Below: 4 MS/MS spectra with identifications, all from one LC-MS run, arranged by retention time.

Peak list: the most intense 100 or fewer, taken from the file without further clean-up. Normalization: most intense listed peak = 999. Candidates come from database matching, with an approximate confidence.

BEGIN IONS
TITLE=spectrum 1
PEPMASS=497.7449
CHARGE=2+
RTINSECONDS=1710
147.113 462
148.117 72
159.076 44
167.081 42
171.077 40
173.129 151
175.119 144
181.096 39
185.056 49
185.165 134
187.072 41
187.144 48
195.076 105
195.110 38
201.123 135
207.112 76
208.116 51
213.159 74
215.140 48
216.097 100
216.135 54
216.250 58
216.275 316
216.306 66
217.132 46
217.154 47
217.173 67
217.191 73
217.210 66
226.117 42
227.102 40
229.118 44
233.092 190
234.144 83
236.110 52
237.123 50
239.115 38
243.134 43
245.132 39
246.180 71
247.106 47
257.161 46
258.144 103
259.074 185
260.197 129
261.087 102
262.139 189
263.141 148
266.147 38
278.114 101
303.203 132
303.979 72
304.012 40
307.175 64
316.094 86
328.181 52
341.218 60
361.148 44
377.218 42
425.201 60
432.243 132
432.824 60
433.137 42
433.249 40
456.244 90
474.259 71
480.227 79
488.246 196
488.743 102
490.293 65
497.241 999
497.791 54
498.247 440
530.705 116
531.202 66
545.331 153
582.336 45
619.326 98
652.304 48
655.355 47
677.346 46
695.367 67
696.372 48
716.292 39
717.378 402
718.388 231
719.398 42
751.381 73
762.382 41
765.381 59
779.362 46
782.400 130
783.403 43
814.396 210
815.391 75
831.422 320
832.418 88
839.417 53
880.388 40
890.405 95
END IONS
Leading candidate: YNGDIEGVK
Confidence: 99%
Other candidates: nothing close
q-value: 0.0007
Marked peaks: 147.11 [y1] | 148.12 [y1 iso1] | 246.18 [y2] | 261.09 [b2-NH3] | 278.11 [b2] | 303.20 [y3] | 432.24 [y4] | 433.14 [b4-NH3] | 433.25 [y4 iso1] | 545.33 [y5] | 717.38 [y7] | 718.39 [y7 iso1] | 814.40 [y8-NH3] | 831.42 [y8] | 832.42 [y8 iso1]

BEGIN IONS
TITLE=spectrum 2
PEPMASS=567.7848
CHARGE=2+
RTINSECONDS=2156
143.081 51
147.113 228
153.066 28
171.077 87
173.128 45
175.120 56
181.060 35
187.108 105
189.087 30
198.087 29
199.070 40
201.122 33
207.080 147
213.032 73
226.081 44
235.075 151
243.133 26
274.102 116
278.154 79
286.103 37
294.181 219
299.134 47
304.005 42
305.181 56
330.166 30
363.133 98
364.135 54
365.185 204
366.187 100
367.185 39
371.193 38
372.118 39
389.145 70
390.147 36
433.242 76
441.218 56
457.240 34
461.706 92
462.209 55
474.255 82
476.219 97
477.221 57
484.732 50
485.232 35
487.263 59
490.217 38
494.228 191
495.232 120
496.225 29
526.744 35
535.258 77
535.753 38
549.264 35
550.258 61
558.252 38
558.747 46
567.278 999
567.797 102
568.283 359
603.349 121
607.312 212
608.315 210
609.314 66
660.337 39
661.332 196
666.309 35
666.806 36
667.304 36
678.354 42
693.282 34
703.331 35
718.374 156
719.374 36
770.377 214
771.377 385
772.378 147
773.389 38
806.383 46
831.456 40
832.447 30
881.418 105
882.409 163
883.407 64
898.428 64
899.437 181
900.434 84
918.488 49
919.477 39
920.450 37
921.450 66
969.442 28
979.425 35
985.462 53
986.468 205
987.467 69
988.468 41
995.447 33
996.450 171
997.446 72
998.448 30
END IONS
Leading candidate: ESSLDGLGATGK
Confidence: 90%
Other candidates: nothing close
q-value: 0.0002
Marked peaks: 147.11 [y1] | 187.11 [y2-NH3] | 189.09 [a2] | 199.07 [b2-H2O] | 286.10 [b3-H2O] | 305.18 [y3] | 433.24 [y5] | 603.35 [y7] | 718.37 [y8] | 719.37 [y8 iso1] | 831.46 [y9] | 918.49 [y10]

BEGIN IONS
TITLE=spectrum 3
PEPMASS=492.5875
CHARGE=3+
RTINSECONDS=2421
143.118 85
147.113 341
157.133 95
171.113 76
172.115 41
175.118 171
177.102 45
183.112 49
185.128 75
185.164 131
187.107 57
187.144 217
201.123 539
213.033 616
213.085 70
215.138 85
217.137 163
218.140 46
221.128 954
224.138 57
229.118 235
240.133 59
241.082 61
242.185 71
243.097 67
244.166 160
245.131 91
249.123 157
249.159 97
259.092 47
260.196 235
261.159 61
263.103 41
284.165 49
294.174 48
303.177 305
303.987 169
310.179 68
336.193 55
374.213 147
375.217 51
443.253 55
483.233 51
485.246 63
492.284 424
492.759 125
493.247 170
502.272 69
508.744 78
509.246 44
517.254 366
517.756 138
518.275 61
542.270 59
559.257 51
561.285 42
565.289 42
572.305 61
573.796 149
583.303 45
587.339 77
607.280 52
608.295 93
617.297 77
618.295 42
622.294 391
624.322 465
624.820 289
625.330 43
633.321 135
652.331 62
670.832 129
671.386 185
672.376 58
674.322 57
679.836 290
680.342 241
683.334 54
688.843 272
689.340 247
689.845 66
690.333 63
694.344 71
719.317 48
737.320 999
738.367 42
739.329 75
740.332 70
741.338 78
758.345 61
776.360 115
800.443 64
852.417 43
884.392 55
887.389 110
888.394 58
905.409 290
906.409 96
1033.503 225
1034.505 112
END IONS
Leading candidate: VETLKEEEEELK
Confidence: 99%
Other candidates: nothing close
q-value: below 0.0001
Marked peaks: 147.11 [y1] | 201.12 [a2] | 229.12 [b2] | 242.19 [y2-H2O] | 260.20 [y2] | 443.25 [b4] | 508.74 [y8-NH3^2] | 509.25 [y8-NH3^2 iso1] | 517.25 [y8^2] | 517.76 [y8^2 iso1] | 518.28 [y4] | 565.29 [y9-NH3^2] | 573.80 [y9^2] | 624.32 [y10^2] | 624.82 [y10^2 iso1] | 679.84 [y11-H2O^2] | 680.34 [y11-H2O^2 iso1] | 688.84 [y11^2] | 689.34 [y11^2 iso1] | 689.85 [y11^2 iso2] | 758.35 [y6-H2O] | 776.36 [y6] | 887.39 [y7-H2O] | 888.39 [y7-H2O iso1] | 905.41 [y7] | 906.41 [y7 iso1] | 1033.50 [y8] | 1034.51 [y8 iso1]

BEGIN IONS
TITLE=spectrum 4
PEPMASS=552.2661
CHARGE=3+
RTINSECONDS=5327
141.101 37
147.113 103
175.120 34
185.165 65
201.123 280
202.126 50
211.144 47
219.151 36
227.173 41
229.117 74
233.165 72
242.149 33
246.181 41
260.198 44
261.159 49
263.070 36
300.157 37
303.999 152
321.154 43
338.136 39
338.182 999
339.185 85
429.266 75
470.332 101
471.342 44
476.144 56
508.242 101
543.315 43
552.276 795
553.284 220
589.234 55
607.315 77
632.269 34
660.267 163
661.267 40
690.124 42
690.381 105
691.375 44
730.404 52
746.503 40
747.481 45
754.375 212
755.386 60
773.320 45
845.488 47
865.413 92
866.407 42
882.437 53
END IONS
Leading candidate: C(cam)GEEIALQFVDM(ox)VK
Confidence: 99%
Other candidates: nothing close
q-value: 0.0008
Marked peaks: 147.11 [y1] | 246.18 [y2] | 476.14 [b4] | 508.24 [y4] | 543.32 [y5-CH4SO] | 589.23 [b5] | 607.32 [y5] | 632.27 [a6] | 660.27 [b6] | 661.27 [b6 iso1] | 690.38 [y6-CH4SO] | 754.38 [y6] | 865.41 [y7-NH3] | 882.44 [y7]

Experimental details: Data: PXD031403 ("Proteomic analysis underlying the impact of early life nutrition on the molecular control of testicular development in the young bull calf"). The sample comes from Bos taurus. Holstein bull calves were fed a high or moderate plane of nutrition for the first 12 weeks of life. Testes parenchyma proteomes were compared to see how early life nutrition affects testicular development. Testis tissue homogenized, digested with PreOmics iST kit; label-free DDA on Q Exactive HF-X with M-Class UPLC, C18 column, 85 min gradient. Experimental condition: material: testes parenchyma. Proteolysis was carried out with trypsin. How were the ions fragmented? By HCD.